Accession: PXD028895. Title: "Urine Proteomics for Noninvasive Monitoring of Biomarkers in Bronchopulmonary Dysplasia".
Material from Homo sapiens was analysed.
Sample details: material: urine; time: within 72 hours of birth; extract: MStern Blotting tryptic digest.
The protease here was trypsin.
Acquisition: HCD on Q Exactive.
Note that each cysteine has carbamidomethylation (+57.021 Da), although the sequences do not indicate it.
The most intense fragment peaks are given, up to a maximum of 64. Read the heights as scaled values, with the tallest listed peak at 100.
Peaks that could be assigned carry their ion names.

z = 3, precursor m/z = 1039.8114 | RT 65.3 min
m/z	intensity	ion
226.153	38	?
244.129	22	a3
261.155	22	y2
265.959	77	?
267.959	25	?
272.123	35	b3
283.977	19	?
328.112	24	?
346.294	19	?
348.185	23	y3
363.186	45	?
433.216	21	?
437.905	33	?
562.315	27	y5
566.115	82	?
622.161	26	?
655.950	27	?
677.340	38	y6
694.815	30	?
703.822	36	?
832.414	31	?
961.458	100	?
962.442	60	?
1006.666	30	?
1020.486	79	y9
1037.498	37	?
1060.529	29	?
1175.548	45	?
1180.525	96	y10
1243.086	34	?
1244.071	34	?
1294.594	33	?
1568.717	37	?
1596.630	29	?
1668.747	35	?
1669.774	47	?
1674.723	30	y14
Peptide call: GDVLDCLQDGEKIMSYICSQQDTLSNK
Confidence: 90%
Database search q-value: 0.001; Protein's organism: Homo sapiens; Precursor neutral mass: 3116.412 Da